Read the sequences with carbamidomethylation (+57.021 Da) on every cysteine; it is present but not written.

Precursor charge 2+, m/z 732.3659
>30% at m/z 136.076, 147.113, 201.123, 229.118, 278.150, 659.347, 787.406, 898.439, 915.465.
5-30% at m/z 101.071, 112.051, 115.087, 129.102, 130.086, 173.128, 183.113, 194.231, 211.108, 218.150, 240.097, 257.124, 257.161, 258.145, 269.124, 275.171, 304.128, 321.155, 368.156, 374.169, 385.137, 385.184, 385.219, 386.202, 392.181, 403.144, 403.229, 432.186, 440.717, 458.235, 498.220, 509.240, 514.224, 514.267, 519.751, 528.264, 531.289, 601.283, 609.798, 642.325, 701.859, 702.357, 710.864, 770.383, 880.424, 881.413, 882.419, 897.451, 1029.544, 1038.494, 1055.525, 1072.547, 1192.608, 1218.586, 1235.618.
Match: EVYR[Deamidated]QQQQQQK
Confidence in the match: 99%
Mass error: +0.5 ppm
Intensity explained: 71%
Source protein: Heterogeneous nuclear ribonucleoprotein D-like (HNRNPDL, O14979)
Position in protein: 312-322
Protein's organism: Homo sapiens
Measured neutral mass: 1462.717 Da
Matched peaks: 101.071 [imm(Q)], 129.102 [y1-H2O], 130.086 [y1-NH3], 136.076 [imm(Y)], 147.113 [y1], 201.123 [a2], 211.108 [b2-H2O], 229.118 [b2], 257.124 [internal QQ], 257.161 [y2-H2O], 258.145 [y2-NH3], 275.171 [y2], 321.155 [internal YR[Deamidated]], 374.169 [b3-H2O], 385.184 [internal QQQ], 385.219 [y3-H2O], 386.202 [y3-NH3], 392.181 [b3], 403.229 [y3], 458.235 [y7^2+], 514.267 [y4-NH3], 528.264 [y8-NH3^2+], 531.289 [y4], 609.798 [y9-NH3^2+], 642.325 [y5-NH3], 659.347 [y5], 770.383 [y6-NH3], 787.406 [y6], 898.439 [y7-NH3], 915.465 [y7], 1055.525 [y8-NH3], 1072.547 [y8], 1218.586 [y9-NH3], 1235.618 [y9]

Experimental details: The sample is from Homo sapiens. Sample details: material: saliva; clinical group: healthy; fraction: 8. Digestion: trypsin. The fragmentation method was HCD.